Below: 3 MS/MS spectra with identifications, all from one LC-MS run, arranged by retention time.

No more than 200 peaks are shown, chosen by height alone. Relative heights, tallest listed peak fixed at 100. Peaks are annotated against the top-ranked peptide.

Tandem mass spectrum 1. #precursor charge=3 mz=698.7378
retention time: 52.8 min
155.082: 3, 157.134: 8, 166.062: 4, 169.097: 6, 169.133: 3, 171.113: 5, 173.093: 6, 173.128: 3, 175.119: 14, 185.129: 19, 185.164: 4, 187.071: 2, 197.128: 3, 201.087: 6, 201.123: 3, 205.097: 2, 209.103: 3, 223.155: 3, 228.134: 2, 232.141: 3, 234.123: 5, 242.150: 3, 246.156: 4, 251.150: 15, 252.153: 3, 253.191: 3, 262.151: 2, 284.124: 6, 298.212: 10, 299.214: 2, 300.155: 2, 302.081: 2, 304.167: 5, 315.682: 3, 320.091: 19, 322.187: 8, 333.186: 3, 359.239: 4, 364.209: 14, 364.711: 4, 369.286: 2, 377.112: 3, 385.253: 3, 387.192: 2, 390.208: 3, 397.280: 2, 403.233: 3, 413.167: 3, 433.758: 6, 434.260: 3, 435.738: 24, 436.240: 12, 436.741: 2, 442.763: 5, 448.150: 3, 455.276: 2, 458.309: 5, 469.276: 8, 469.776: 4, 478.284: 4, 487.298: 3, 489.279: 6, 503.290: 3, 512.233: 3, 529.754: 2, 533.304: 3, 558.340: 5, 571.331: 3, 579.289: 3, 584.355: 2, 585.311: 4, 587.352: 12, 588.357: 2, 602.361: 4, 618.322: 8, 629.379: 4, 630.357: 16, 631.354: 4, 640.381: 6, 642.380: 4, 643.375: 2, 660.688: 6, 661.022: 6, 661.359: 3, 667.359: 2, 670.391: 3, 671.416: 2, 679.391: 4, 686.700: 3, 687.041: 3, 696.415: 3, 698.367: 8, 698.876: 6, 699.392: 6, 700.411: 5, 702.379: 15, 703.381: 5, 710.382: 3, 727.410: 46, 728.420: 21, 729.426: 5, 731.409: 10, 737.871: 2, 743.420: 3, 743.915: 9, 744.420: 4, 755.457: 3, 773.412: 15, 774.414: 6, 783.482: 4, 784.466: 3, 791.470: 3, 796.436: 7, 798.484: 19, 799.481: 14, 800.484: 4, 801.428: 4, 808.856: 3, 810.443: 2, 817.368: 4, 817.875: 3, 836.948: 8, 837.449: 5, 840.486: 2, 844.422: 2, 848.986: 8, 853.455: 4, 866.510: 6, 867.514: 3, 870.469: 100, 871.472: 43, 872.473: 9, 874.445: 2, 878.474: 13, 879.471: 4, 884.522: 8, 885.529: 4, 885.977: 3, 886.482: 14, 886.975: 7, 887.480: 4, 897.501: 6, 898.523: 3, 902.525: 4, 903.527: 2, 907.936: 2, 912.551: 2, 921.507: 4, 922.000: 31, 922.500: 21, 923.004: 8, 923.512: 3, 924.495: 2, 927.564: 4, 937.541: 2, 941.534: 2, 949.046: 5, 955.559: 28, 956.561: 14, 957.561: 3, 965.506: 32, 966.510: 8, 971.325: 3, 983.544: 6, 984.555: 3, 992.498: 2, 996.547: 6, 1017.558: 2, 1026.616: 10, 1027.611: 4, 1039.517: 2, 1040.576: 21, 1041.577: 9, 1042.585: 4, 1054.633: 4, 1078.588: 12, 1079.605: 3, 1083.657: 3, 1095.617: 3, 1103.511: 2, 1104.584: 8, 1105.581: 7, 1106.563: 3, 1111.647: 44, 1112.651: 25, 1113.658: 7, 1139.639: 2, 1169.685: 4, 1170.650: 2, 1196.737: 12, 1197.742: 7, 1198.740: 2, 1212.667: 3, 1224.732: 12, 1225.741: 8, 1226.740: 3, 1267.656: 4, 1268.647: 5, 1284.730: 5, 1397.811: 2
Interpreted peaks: y1 = 175.119, y2 = 246.156, y3 = 359.239, y4 = 458.309, y5 = 587.352, y6 = 702.379, y7 = 773.412, y8 = 870.469, y8^2+ = 435.738, y9 = 983.544, y10 = 1040.576, y11 = 1139.639, b2 = 171.113, b6 = 670.391, b8 = 884.522, b8^2+ = 442.763, b9 = 955.559, b9^2+ = 478.284, b10 = 1054.633, b11 = 1111.647, b12 = 1224.732, b8-H2O = 866.510, b8-H2O^2+ = 433.758, b9-H2O = 937.541, b9-H2O^2+ = 469.276, b16-NH3^2+ = 810.443, a9 = 927.564, a11 = 1083.657, a12 = 1196.737, int AVG = 228.134, int PAD = 284.124, int PADE = 413.167, int PADEV = 512.233, b8-H2O^2+ isotope = 434.260, y8^2+ isotope = 436.240, y8^2+ 2nd isotope = 436.741, b9-H2O^2+ isotope = 469.776, y5 isotope = 588.357, y6 isotope = 703.381, y7 isotope = 774.414, b8-H2O isotope = 867.514, y8 isotope = 871.472, y8 2nd isotope = 872.473, b8 isotope = 885.529, b9 isotope = 956.561, b9 2nd isotope = 957.561, y9 isotope = 984.555, y10 isotope = 1041.577, y10 2nd isotope = 1042.585, b11 isotope = 1112.651, b11 2nd isotope = 1113.658, a12 isotope = 1197.742, a12 2nd isotope = 1198.740, b12 isotope = 1225.741, b12 2nd isotope = 1226.740
Call: AVIRETLTAVGLPADEVLAR [high, 99%]
Theoretical neutral mass: 2093.1845 Da
Precursor error: +3.4 ppm
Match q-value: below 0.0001
Observed mass: 2093.192 Da
Probably co-isolated: ALGEGGIAGLAQIAR [z=2] - b2 = 185.129, b3 = 242.150, y4 = 487.298, y5 = 558.340, y6 = 671.416, y8 = 799.481, y13 = 1212.667

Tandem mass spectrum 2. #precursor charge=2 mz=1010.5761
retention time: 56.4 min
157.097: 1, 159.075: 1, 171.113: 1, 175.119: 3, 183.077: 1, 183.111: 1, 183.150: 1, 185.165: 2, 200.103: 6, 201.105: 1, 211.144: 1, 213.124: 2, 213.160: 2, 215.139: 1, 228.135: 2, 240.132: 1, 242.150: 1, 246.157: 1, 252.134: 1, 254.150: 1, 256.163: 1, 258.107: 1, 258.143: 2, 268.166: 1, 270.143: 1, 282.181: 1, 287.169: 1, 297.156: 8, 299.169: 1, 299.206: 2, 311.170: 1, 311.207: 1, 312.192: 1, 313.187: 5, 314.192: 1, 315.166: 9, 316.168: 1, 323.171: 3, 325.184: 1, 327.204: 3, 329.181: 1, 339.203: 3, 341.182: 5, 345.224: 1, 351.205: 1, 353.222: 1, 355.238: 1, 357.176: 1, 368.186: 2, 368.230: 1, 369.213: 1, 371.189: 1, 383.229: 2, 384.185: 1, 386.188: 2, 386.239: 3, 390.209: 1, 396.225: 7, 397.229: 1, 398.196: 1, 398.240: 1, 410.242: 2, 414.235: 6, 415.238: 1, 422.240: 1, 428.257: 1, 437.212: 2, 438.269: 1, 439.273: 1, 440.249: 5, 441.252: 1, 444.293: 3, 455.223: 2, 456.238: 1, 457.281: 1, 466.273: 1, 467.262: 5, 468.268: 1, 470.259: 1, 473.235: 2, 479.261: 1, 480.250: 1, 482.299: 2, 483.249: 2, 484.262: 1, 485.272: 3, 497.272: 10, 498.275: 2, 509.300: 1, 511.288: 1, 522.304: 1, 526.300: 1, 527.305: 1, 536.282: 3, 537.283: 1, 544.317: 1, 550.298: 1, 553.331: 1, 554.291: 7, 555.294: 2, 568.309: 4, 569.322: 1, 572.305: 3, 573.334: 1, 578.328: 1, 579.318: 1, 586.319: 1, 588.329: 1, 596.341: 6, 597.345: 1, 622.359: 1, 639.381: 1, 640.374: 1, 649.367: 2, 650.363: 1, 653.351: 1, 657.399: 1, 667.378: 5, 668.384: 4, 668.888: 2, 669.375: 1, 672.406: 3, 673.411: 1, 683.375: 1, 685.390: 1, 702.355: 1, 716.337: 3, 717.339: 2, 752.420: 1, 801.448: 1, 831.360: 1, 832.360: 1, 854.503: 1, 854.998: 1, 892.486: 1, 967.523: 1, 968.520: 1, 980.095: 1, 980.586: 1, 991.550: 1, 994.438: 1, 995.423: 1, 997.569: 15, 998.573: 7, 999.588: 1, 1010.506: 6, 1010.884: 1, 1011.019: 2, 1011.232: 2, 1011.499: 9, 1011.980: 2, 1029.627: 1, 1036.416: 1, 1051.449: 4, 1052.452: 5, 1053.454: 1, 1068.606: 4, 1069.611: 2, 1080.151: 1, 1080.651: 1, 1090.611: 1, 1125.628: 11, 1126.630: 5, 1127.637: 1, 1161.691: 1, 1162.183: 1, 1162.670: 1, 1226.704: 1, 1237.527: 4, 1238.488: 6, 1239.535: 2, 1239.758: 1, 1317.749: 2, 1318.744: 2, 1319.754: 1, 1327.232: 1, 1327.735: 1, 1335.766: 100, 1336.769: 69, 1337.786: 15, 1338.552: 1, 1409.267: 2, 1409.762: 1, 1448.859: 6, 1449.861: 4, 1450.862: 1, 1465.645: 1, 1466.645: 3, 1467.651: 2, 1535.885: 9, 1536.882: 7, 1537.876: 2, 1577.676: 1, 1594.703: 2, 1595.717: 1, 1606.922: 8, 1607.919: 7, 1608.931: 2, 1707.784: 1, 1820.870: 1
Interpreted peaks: y1 = 175.119, y2 = 246.157, y3 = 345.224, y4 = 444.293, y5 = 573.334, y6 = 672.406, y7 = 801.448, y9 = 997.569, y10 = 1068.606, y11 = 1125.628, y13 = 1335.766, y14 = 1448.859, y15 = 1535.885, y16 = 1606.922, b2 = 159.075, b3 = 258.143, b4 = 315.166, b5 = 414.235, b6 = 485.272, b7 = 572.305, b8 = 685.390, y10-NH3^2+ = 526.300, y13-H2O = 1317.749, y13-NH3 = 1318.744, b3-H2O = 240.132, b4-H2O = 297.156, b5-H2O = 396.225, b6-H2O = 467.262, b7-H2O = 554.291, b8-H2O = 667.378, a4 = 287.169, a5 = 386.239, a6 = 457.281, int VG = 157.097, int AV = 171.113, int LP-CO = 183.150, int LP = 211.144, int AVG = 228.135, int LGA = 242.150, int PLG = 268.166, int AVGV = 327.204, int PLGA = 339.203, int ASLP = 369.213, int PVEVEV = 653.351, b4 isotope = 316.168, b5-H2O isotope = 397.229, b5 isotope = 415.238, b6-H2O isotope = 468.268, b7-H2O isotope = 555.294, b8-H2O isotope = 668.384, y6 isotope = 673.411, y9 isotope = 998.573, y10 isotope = 1069.611, y11 isotope = 1126.630, y11 2nd isotope = 1127.637, y13-NH3 isotope = 1319.754, y13 isotope = 1336.769, y14 isotope = 1449.861, y14 2nd isotope = 1450.862, y15 isotope = 1536.882, y15 2nd isotope = 1537.876, y16 isotope = 1607.919, y16 2nd isotope = 1608.931
Call: SAVGVASLPLGAPVEVEVVAR [high, 99%]
Theoretical neutral mass: 2019.1364 Da
Precursor error: +0.6 ppm
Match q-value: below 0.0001
Observed mass: 2019.138 Da

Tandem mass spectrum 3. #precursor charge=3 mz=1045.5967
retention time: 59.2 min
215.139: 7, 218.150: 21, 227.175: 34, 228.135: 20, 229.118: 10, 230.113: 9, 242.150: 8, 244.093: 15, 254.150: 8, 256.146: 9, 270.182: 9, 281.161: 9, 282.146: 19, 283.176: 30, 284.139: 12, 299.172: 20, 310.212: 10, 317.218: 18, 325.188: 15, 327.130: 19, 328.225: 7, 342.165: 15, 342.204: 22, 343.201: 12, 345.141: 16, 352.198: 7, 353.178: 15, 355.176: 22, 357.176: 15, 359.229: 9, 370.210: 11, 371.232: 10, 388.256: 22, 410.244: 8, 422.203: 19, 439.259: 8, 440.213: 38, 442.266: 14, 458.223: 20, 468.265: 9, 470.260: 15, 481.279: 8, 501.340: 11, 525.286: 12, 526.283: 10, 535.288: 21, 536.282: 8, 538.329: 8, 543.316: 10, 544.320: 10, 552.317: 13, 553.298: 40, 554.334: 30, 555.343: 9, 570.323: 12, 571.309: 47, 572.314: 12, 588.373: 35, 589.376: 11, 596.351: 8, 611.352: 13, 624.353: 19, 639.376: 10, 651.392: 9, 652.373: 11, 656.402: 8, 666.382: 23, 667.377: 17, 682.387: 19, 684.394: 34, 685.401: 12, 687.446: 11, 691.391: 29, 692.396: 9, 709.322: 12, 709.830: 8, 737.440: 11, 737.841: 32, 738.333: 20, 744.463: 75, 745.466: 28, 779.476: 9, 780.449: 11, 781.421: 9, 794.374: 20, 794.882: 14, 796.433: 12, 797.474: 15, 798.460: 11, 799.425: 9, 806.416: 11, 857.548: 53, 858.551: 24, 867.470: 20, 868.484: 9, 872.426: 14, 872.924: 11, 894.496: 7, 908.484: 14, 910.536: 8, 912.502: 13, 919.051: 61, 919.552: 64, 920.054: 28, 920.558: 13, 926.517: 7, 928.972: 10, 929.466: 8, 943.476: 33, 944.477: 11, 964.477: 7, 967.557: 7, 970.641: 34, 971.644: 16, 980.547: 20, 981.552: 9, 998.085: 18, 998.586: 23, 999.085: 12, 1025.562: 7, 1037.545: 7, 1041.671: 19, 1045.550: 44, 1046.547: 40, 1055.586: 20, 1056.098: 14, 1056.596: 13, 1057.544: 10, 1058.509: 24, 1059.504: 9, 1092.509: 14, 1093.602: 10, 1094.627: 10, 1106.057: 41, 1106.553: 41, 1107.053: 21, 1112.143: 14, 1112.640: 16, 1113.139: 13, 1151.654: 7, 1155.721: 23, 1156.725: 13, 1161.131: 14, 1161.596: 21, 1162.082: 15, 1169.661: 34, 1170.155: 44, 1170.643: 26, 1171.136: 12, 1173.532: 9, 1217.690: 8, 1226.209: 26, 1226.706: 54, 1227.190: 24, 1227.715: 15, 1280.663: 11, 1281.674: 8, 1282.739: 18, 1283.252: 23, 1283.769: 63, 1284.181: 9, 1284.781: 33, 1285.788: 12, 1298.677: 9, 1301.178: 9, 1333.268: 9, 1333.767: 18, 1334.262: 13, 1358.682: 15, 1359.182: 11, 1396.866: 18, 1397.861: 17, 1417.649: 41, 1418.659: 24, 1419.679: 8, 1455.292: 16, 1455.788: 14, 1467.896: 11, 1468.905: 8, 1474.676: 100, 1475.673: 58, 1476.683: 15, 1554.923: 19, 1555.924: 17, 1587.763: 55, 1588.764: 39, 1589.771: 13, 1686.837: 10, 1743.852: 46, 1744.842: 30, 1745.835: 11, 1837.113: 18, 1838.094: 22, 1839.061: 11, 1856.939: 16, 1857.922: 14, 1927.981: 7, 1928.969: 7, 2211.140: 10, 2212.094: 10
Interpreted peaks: y2 = 218.150, y3 = 317.218, y4 = 388.256, y5 = 501.340, y6 = 588.373, y7 = 687.446, y8 = 744.463, y9 = 857.548, y10 = 970.641, y11 = 1041.671, y12 = 1155.721, y14 = 1283.769, y15 = 1396.866, y16 = 1467.896, y17 = 1554.923, y20 = 1837.113, y20^2+ = 919.051, y22^2+ = 998.085, y23^2+ = 1055.586, y24^2+ = 1112.143, y25^2+ = 1169.661, y26^2+ = 1226.209, y27^2+ = 1282.739, y28^2+ = 1333.268, b2 = 227.175, b3 = 342.204, b4 = 470.260, b5 = 571.309, b6 = 684.394, b7 = 797.474, b8 = 912.502, b12 = 1298.677, b18^2+ = 926.517, y4-NH3 = 371.232, y20-NH3^2+ = 910.536, y25-NH3^2+ = 1161.131, y26-NH3^2+ = 1217.690, b5-H2O = 553.298, b6-H2O = 666.382, b7-H2O = 779.476, b7-NH3 = 780.449, b8-H2O = 894.496, b12-H2O = 1280.663, a4 = 442.266, a5 = 543.316, a6 = 656.402, int TL = 215.139, int LD = 229.118, int QT = 230.113, int ALG = 242.150, int DQ = 244.093, int LGV = 270.182, int PGK = 283.176, int NAL = 299.172, int TLI-H2O = 310.212, int QTL-H2O = 325.188, int DQT-H2O = 327.130, int TLI = 328.225, int QTL = 343.201, int DQT = 345.141, int LDQ = 357.176, int PGKS = 370.210, int LDQT = 458.223, int PGKSAL = 554.334, b5 isotope = 572.314, y6 isotope = 589.376, b6 isotope = 685.401, y8 isotope = 745.466, y9 isotope = 858.551, y20^2+ isotope = 919.552, y20^2+ 2nd isotope = 920.054, y20^2+ 3rd isotope = 920.558, y10 isotope = 971.644, y22^2+ isotope = 998.586, y22^2+ 2nd isotope = 999.085, y24^2+ isotope = 1112.640, y24^2+ 2nd isotope = 1113.139, y12 isotope = 1156.725, y25^2+ isotope = 1170.155, y26^2+ isotope = 1226.706, b12-H2O isotope = 1281.674, y14 isotope = 1284.781, y14 2nd isotope = 1285.788, y28^2+ isotope = 1333.767, y28^2+ 2nd isotope = 1334.262, y15 isotope = 1397.861, y16 isotope = 1468.905, y17 isotope = 1555.924
Call: LLDQTLIDLDGTPGKSALGANALLGVSLAVAK [high, 99%]
Theoretical neutral mass: 3133.7598 Da
Precursor error: +2.7 ppm
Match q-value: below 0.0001
Observed mass: 3133.768 Da

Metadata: Source organism: Frankia alni ACN14a. Proteins briefly run into SDS-PAGE, excised as a single band, trypsin-digested; peptides analysed by nanoLC-MS/MS on a Q Exactive HF. Conditions of this sample: strain: ACN14a. Proteolysis: trypsin.